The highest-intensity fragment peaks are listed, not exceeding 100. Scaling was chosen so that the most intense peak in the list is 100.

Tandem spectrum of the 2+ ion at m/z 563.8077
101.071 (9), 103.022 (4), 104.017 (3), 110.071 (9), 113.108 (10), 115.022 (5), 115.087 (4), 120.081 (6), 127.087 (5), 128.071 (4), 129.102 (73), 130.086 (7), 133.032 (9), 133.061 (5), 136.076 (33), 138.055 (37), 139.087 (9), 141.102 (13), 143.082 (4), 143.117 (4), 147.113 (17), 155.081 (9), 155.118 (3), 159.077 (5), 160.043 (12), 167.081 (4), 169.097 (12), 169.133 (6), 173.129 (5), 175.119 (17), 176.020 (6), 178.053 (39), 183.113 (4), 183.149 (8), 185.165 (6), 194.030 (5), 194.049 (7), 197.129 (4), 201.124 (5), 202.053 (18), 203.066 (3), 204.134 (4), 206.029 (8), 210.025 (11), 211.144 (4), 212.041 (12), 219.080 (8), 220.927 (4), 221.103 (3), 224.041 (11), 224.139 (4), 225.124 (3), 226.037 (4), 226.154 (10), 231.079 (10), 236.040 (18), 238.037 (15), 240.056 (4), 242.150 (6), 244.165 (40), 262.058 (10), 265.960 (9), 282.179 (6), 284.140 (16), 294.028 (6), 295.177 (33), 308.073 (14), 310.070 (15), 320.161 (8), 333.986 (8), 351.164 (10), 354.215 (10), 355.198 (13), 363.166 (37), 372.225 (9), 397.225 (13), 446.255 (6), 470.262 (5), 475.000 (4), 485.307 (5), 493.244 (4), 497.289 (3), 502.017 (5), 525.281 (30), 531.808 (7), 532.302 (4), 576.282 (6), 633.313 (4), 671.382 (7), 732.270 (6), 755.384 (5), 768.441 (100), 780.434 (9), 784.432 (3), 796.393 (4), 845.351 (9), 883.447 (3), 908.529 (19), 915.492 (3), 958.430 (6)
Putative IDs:
- (+27.99)-AMKPWIQPK - strong, 85%
Theoretical neutral mass: 1125.6005 Da; Precursor error: +0.3 ppm; Explained intensity: 29%; Backbone bonds with an ion: 7 of 8; Measured neutral mass: 1125.601 Da; Residues whose order the peaks leave open: A1-M2
Matched peaks: imm. Q = 101.071 | y(1)-H2O = 129.102 | y(1)-NH3 = 130.086 | y(1) = 147.113 | y(2)-H2O = 226.154 | b(2) = 231.079 | y(2) = 244.165 | y(3)-H2O = 354.215 | y(3)-NH3 = 355.198 | y(3) = 372.225 | y(4) = 485.307 | y(5) = 671.382 | b(6) = 755.384 | y(6) = 768.441 | b(7) = 883.447

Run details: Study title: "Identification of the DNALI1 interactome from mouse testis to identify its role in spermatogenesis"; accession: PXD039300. The sample was sourced from Mus musculus. Experimental condition: material: testis; genotype: Dnali1 knockout; treatment: anti-DNALI1 immunoprecipitation; extract: anti-DNALI1 immunoprecipitate; method: Orbitrap Fusion HCD DDA. Proteolytic enzyme: trypsin. Fragment m/z values are singly charged equivalents where a charge could be assigned, and as recorded otherwise.